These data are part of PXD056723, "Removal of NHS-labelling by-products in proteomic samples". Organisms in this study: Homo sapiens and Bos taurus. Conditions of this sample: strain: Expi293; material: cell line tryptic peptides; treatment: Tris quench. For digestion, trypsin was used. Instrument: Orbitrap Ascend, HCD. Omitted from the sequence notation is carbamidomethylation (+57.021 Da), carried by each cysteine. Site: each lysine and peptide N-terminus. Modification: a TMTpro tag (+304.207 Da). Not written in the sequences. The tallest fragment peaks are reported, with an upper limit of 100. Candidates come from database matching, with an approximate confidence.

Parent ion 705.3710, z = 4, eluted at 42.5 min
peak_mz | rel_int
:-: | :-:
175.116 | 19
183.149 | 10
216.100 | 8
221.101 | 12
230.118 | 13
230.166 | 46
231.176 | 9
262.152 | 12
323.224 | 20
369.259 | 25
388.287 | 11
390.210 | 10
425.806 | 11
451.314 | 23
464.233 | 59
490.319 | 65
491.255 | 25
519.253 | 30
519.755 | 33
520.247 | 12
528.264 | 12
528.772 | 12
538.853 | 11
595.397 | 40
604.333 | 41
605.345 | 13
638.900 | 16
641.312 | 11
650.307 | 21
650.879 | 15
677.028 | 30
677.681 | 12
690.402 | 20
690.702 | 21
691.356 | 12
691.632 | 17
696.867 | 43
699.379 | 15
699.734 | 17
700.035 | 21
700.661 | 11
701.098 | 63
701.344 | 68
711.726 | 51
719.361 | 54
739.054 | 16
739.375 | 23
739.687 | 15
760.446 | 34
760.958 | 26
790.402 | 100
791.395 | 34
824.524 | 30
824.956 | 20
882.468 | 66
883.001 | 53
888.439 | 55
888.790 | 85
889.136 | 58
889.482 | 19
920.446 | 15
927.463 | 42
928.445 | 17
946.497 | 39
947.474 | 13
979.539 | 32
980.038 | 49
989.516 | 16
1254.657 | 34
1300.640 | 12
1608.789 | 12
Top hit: KLEPLSQDEDQHADLTQSR
Confidence: 99%
PTMs: only the fixed ones
Calculated monoisotopic mass: 2817.4754 Da
Explained intensity: 38%
Bonds covered: 16 of 18
Taxon: Homo sapiens
Fragment assignments: y1 = 175.116 | y2 = 262.152 | y3 = 390.210 | y4 = 491.255 | y5 = 604.333 | y6 = 719.361 | y7 = 790.402 | y8 = 927.463 | y8^2 = 464.233 | y9^2 = 528.264 | y11^2 = 650.307 | b1^2 = 369.259 | b2^2 = 425.806 | b3^2 = 490.319 | b4^2 = 538.853 | b5^2 = 595.397 | b6^2 = 638.900 | b8^2 = 760.446 | b12^3 = 677.028 | b14^3 = 739.054 | y6-H2O = 701.344 | y9-H2O^2 = 519.253 | y9-NH3^2 = 519.755